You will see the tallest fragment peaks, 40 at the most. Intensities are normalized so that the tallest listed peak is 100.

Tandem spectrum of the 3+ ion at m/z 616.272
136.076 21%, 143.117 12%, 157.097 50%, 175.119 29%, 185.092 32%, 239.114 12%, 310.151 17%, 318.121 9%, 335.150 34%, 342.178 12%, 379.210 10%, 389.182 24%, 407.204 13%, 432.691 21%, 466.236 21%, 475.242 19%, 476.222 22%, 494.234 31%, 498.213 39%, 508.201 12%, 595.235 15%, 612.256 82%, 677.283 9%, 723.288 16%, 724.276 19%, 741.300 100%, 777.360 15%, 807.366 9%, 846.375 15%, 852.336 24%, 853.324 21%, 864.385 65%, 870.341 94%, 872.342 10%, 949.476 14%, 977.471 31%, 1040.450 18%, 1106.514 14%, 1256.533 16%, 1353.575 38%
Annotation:
175.119	y1
335.150	y2
498.213	y3
612.256	y4
741.300	y5
870.341	y6
1040.450	y8
1256.533	y10
1353.575	y11
185.092	b2
494.234	b5
807.366	b8
864.385	b9
432.691	b9²⁺
977.471	b10
1106.514	b11
318.121	y2-NH3
595.235	y4-NH3
723.288	y5-H2O
724.276	y5-NH3
852.336	y6-H2O
853.324	y6-NH3
476.222	b5-H2O
846.375	b9-H2O
157.097	a2
949.476	a10
239.114	int TH
310.151	int ATH
407.204	int PATH
136.076	immonium Y
Putative peptide: SPATHPSEGLEENYC[Carbamidomethyl]R (near certain, 99%)
Mods: carbamidomethylation on C15
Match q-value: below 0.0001
Measured neutral mass: 1845.794 Da
Order not shown by the fragments: S1-P2, A3-H5, S7-E8

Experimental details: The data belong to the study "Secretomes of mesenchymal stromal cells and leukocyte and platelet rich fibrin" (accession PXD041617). Derived from Homo sapiens. Enzyme used for proteolysis: trypsin. Acquisition: HCD on LTQ Orbitrap Elite.